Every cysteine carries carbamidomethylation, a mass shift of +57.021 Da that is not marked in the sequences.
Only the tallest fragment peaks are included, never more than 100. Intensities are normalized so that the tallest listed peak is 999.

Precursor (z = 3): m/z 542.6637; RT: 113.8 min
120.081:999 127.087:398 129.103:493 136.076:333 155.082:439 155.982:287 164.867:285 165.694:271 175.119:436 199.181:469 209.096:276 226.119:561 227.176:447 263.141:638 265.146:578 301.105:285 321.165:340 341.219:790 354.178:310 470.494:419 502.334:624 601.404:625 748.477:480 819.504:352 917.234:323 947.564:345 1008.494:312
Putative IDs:
1. ILNIPQQAFVTLIR, probability 99%
Modifications: none
Formula: C76H128N20O19
Intensity explained: 53%
Bonds covered: 8 of 13
Measured neutral mass: 1624.969 Da
Order not shown by the fragments: I4-Q6, T11-I13
Assigned peaks: immonium F (120.081), y_1+ (175.119), a_2+ (199.181), internal-PQ (226.119), b_2+ (227.176), b_3+ (341.219), internal-PQQ (354.178), y_4+ (502.334), y_5+ (601.404), y_6+ (748.477), y_7+ (819.504), y_8+ (947.564)

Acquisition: Sample conditions: organism: Clostridium kluyveri-dominated enrichment culture; material: cell pellet; medium: mineral medium. The digesting enzyme was trypsin. Spectra from Q Exactive, fragmentation method HCD.